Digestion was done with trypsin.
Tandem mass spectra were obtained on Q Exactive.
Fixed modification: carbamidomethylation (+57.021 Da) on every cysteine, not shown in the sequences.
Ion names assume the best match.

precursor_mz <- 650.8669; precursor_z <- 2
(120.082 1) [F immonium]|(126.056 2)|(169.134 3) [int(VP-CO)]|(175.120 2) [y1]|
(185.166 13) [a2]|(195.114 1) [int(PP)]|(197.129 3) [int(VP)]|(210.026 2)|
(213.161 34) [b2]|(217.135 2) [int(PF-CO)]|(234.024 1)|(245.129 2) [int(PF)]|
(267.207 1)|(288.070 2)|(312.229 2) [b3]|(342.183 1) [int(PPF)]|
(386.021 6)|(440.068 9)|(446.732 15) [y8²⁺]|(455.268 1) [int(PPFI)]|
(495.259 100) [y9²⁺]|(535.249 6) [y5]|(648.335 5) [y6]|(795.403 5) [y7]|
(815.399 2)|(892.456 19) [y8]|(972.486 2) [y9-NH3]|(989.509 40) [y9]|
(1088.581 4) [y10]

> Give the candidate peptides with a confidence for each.
VLVPPFISSGER (confidence 0.99)

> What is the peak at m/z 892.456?
The peak at m/z 892.456 comes from y8, that is, the last 8 residues (PFISSGER), charge 1+.